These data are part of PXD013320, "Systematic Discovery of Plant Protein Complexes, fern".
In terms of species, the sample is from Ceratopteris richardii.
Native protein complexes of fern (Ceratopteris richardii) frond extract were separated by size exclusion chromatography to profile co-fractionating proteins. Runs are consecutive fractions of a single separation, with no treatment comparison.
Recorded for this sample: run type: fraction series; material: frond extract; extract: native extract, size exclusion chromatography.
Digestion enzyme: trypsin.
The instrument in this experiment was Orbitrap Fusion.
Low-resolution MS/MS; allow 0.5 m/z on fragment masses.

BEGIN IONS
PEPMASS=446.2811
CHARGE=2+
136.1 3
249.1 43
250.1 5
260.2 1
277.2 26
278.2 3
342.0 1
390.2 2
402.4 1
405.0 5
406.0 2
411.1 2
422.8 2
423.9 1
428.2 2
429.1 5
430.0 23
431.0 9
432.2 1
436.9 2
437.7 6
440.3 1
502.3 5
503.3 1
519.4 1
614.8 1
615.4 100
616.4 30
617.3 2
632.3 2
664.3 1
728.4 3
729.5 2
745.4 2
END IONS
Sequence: YILELLK 98%
Monoisotopic mass: 890.5477 Da | Intensity explained: 70% | Bond coverage: 4 of 6 | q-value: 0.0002
Fragment annotation: 249.1 -> a2; 277.2 -> b2; 502.3 -> y4; 503.3 -> y4 iso1; 615.4 -> y5; 616.4 -> y5 iso1; 632.3 -> b5; 745.4 -> b6